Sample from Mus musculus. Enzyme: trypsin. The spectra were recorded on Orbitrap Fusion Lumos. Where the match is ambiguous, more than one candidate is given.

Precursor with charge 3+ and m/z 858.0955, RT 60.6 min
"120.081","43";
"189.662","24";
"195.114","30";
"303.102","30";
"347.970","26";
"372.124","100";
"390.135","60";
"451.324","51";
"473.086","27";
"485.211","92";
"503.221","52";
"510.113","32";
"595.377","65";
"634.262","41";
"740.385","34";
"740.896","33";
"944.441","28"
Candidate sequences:
1) [Acetyl]-MESLMASSTLPPLFADEDGSK[TMTpro] (90%)
Molecular formula: C105[13C]7H179N23[15N]2O39S2 | Precursor mass error: +9.2 ppm | Matched intensity: 78% | Taxon: Mus musculus | Residues whose order the peaks leave open: M1-E2, A6-L10, P11-D18, G19-S20
Annotated peaks: y1 at 451.324, y3 at 595.377, y11 2+ at 740.385, b2 at 303.102, b3 at 390.135, b4 at 503.221, b5 at 634.262, b3-H2O at 372.124, b4-H2O at 485.211, int PP at 195.114, F immonium at 120.081